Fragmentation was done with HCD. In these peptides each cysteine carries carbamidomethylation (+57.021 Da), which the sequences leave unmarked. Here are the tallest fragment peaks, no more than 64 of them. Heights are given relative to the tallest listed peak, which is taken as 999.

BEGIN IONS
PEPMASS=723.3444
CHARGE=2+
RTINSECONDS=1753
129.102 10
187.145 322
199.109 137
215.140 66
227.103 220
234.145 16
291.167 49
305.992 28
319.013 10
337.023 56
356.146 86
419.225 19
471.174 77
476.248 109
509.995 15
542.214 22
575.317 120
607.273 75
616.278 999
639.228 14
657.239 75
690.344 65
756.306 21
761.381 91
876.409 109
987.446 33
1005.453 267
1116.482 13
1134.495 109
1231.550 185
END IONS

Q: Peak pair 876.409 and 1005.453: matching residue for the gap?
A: The gap equals 129.044 and corresponds to glutamate (E), which has a residue mass of 129.043.

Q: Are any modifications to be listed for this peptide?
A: The answer is no.

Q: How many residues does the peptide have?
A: The peptide has 14 residues.

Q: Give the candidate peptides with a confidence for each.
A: TIPEEDADVGQGSK
Estimated probability: 99%
Lower-ranked matches: none found

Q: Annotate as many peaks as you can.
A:
616.278	y12++
187.145	a2
1005.453	y10
227.103	PE internal
1231.550	y12
199.109	PE-CO internal
575.317	y6
476.248	y5
1134.495	y11
876.409	y9
761.381	y8
356.146	PEE internal
471.174	PEED internal
607.273	y12-H2O++
657.239	PEEDAD internal
215.140	b2
690.344	y7
291.167	y3
987.446	y10-H2O
542.214	PEEDA internal
419.225	y4
234.145	y2
1116.482	y11-H2O
129.102	y1-H2O

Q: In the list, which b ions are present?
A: b2.

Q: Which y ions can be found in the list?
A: y2, y3, y4, y5, y6, y7, y8, y9, y10, y11 and y12.